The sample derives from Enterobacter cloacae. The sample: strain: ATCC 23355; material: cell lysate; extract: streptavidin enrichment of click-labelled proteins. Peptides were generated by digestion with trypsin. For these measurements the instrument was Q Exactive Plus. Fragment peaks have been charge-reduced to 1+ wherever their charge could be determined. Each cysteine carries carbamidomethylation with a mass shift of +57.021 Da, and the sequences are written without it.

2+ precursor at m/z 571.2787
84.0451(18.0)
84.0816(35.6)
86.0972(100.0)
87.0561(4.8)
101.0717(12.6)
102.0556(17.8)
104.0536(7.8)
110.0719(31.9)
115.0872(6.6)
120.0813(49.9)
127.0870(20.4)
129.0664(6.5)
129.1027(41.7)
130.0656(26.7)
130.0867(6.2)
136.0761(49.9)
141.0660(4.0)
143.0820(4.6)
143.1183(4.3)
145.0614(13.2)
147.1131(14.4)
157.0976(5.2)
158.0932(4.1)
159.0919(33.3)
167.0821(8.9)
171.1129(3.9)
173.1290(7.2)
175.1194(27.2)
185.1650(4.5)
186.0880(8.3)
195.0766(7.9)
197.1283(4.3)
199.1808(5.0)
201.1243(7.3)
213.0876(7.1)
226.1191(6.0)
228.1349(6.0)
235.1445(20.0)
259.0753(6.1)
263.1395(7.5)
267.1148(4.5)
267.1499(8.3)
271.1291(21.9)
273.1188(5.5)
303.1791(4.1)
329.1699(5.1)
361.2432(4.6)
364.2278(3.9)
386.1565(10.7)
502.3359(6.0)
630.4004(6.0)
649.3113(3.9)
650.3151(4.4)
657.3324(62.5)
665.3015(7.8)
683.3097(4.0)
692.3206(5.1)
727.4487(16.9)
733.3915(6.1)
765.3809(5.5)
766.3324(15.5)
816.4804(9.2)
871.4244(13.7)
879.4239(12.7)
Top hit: [Formyl]-IEDVPQEQR, strong, 85%
Calculated mass: 1140.5411 Da | Explained intensity: 33% | Residues whose order the peaks leave open: I1-E2, P5-E7
Peak annotations: imm. E-H2O (84.0451), imm. L/I (86.0972), imm. Q (101.0717), imm. E (102.0556), y1-NH3 (158.0932), y1 (175.1194), b2 (271.1291), y2 (303.1791), y5++ (329.1699), b3 (386.1565), y5 (657.3324), b6-H2O (692.3206), y7 (871.4244)